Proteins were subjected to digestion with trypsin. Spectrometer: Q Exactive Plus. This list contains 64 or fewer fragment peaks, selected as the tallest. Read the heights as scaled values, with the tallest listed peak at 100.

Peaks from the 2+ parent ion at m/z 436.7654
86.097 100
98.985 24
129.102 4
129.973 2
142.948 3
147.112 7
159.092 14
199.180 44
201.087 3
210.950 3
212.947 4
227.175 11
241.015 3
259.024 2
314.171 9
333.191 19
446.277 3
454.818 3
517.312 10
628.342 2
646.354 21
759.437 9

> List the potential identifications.
LLEALWK (almost certain, 99%)

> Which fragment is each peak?
86.097 is Imm-L/I; 199.180 is a2; 646.354 is y5; 333.191 is y2; 159.092 is Imm-W; 227.175 is b2; 517.312 is y4; 314.171 is internal LEA; 759.437 is y6; 147.112 is y1; 129.102 is y1-H2O; 201.087 is internal EA; 446.277 is y3; 628.342 is y5-H2O

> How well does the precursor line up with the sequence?
From the calculated m/z, 436.7656, an error of -0.6 ppm follows.

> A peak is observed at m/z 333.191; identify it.
It is y2 at m/z 333.191: the last 2 residues (WK), charge 1+.

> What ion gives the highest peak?
m/z 86.097 is identified as Imm-L/I, representing the immonium ion of leucine or isoleucine.